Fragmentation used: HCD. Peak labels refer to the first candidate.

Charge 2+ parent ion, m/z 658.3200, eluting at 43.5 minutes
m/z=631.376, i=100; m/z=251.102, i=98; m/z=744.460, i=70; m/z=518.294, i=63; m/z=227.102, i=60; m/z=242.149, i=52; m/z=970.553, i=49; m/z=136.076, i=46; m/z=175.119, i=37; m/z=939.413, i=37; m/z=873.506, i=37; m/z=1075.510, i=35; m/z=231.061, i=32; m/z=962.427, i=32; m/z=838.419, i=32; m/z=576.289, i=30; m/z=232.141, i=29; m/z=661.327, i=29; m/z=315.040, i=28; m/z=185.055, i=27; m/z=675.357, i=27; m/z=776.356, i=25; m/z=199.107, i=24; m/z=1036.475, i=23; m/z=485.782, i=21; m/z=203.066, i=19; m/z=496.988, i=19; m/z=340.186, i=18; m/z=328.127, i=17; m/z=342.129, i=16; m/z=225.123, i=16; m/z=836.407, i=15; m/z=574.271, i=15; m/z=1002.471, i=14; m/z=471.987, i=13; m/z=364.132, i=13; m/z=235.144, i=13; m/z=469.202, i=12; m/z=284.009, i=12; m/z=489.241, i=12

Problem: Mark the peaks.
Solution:
175.119	y1 +R
518.294	y4 +TLE
631.376	y5 +I
744.460	y6 +I
873.506	y7 +E
970.553	y8 +P
485.782	y8^2
231.061	b2 +DD
203.066	a2
340.186	internal-PEI
342.129	internal-DPE

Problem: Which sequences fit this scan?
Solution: DDDPEIITLER
P(correct): 0.99

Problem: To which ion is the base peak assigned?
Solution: The peak at m/z 631.376 is the ion y5, which here means the last 5 residues (ITLER), charge 1+.

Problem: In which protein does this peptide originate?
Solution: DnaJ homolog subfamily C member 10 (DNAJC10, Q8IXB1), residues 126 to 136.

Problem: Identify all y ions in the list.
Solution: y1, y4, y5, y6, y7 and y8.

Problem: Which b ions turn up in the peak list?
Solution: b2.